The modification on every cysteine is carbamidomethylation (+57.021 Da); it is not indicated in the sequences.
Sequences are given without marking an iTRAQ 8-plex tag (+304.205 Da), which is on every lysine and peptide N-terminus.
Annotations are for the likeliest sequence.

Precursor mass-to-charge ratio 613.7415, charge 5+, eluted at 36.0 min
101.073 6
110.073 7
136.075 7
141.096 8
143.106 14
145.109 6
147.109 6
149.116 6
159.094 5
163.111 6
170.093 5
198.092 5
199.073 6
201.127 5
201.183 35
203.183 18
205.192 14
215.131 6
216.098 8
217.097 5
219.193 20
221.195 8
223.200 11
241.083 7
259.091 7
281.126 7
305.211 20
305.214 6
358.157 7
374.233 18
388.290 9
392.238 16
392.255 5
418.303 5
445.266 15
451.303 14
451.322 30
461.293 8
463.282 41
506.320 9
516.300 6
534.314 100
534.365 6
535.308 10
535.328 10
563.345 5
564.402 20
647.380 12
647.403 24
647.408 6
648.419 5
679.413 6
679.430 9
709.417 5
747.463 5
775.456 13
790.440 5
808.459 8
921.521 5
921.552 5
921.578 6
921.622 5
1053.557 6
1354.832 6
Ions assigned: 216.098 int. QS, 241.083 int. EE-H2O, 259.091 int. EE, 305.211 intact tag, 358.157 int. LED, 392.238 b1, 445.266 b2-H2O, 451.322 y1, 463.282 b2, 506.320 a3, 516.300 b3-H2O, 534.314 b3, 564.402 y2, 647.403 b4, 679.430 y3, 709.417 int. EFK, 747.463 a5, 775.456 b5, 808.459 y4, 921.552 y5
Peptide: SAALQSTQSQEEFKLEDLK (99%)
Modified residues: only the fixed ones; Chemical formula: C113[13C]21H222N33[15N]3O44; Monoisotopic mass: 3063.6856 Da; Precursor error: -4.7 ppm; Matched intensity: 49%; Bonds covered: 10 of 18; From protein: C2 Aida-type domain-containing protein (AIDA, A0ABI7W3N6); Position in protein: 74-92; Neutral mass: 3063.671 Da; Order not shown by the fragments: S6-K14

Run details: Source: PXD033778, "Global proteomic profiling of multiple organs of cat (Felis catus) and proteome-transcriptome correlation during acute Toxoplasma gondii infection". Sampled organism(s): Felis catus. Proteins were digested with trypsin. The experiment used TripleTOF 5600 as its mass spectrometer.